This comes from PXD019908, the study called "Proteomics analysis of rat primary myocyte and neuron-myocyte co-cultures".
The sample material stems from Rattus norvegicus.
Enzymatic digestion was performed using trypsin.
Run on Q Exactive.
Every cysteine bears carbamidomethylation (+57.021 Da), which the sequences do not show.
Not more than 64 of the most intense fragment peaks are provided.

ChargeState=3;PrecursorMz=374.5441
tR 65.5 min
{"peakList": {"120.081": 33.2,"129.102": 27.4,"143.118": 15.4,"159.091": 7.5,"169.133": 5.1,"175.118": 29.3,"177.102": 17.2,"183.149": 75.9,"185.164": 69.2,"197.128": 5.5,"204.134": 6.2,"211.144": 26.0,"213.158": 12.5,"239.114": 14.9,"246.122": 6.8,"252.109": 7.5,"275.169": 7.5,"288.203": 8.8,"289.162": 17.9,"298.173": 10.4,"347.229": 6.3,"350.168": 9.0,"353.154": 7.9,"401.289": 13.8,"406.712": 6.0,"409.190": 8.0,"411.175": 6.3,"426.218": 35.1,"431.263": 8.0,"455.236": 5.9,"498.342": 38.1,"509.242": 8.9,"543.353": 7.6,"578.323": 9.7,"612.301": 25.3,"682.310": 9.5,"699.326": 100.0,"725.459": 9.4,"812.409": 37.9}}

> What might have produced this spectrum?
VLPLSWHNR
How sure: very high

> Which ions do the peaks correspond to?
{"W immonium": 159.091, "y1": 175.118, "internal-LP-CO": 183.149, "a2": 185.164, "internal-LP": 211.144, "b2": 213.158, "internal-HN": 252.109, "y2": 289.162, "internal-PLS": 298.173, "y5++": 350.168, "y6++": 406.712, "y3-NH3": 409.190, "internal-SWH": 411.175, "y3": 426.218, "y7++": 455.236, "y4": 612.301, "y5-NH3": 682.310, "y5": 699.326, "y6": 812.409}